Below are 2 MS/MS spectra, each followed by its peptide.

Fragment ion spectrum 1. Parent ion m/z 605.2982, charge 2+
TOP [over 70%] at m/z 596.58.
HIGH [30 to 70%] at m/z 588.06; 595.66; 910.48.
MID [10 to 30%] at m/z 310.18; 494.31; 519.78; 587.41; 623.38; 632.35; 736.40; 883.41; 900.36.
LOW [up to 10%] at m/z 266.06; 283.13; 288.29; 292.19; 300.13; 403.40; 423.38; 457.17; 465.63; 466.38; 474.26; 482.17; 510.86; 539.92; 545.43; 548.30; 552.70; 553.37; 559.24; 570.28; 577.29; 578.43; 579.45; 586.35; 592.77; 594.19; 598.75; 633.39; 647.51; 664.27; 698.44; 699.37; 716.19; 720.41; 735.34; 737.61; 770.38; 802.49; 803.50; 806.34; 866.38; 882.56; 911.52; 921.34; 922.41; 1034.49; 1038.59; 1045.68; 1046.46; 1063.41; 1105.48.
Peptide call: YDQGLSAADIR via the M+1 peak
How sure: 0.99
Elemental formula: C51H81N15O19
Ions assigned: y2 288.29 | y3 403.40 | y4 474.26 | y5 545.43 | b5-H2O 559.24 | b5 577.29 | b5 M+1 578.43 | precursor-H2O++ 595.66 | y6 632.35 | y6 M+1 633.39 | b6 664.27 | b7 735.34 | y8 802.49 | y8 M+1 803.50 | b8 806.34 | b9 921.34 | b9 M+1 922.41 | b10 1034.49

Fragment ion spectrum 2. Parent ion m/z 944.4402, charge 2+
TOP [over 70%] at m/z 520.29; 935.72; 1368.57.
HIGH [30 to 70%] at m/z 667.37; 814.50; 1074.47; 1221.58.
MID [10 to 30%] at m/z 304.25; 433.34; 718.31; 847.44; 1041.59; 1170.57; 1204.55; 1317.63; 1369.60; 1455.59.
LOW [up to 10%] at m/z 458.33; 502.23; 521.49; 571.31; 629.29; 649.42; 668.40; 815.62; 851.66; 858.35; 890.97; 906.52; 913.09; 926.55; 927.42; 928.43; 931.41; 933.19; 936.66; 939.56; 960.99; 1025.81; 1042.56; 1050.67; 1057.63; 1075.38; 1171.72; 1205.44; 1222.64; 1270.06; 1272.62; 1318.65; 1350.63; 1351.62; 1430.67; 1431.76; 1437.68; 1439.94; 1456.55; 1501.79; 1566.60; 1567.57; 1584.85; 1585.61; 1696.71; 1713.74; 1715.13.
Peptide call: DAAEALFQ[+0.9840]NLFFSEER
How sure: 0.99
Elemental formula: C85H122N20O29
Ions assigned: y2 304.25 | y3 433.34 | b5 458.33 | y4-H2O 502.23 | y4 520.29 | b6 571.31 | y5-H2O 649.42 | y5 667.37 | y5 M+1 668.40 | b7 718.31 | y6 814.50 | y6 M+1 815.62 | b8 847.44 | y14++ 851.66 | precursor-H2O++ 935.72 | y8 1041.59 | y8 M+1 1042.56 | b10-NH3 1057.63 | b10 1074.47 | b10 M+1 1075.38 | y9 1170.57 | y9 M+1 1171.72 | b11-NH3 1204.55 | b11-NH3 M+1 1205.44 | b11 1221.58 | b11 M+1 1222.64 | y10 1317.63 | y10 M+1 1318.65 | b12-H2O 1350.63 | b12-NH3 1351.62 | b12 1368.57 | b12 M+1 1369.60 | b13-H2O 1437.68 | b13 1455.59 | b13 M+1 1456.55 | y12 1501.79 | b14-H2O 1566.60 | b14-H2O M+1 1567.57 | b14 1584.85 | b15-NH3 1696.71 | b15 1713.74

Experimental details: For digestion, trypsin was used. Mass spectrometer: LTQ Orbitrap. Fragmentation method: CID. Low-resolution MS/MS; allow 0.5 m/z on fragment masses.